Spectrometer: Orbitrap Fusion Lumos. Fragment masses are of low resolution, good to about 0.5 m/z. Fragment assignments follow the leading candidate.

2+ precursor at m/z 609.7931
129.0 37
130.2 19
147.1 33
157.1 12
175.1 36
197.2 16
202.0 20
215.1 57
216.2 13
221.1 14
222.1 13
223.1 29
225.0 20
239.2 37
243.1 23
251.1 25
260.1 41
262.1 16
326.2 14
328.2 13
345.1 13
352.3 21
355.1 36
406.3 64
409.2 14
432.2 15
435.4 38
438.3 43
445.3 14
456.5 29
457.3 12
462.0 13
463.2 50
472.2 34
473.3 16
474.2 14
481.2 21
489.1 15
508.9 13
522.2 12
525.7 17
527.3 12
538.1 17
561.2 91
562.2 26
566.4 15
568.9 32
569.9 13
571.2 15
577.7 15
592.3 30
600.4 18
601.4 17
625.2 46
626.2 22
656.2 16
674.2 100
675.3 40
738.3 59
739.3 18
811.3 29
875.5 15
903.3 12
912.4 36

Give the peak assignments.
157.1 (y1-H2O), 175.1 (y1), 215.1 (a2), 225.0 (b2-H2O), 243.1 (b2), 262.1 (y2), 326.2 (b3-H2O), 409.2 (y3), 438.3 (y7++), 463.2 (b4-H2O), 481.2 (b4), 538.1 (y4), 625.2 (y5), 626.2 (y5 13C), 738.3 (y6), 739.3 (y6 13C), 875.5 (y7)

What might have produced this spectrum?
#1 ELTHLSEM(+15.99)SR (99%)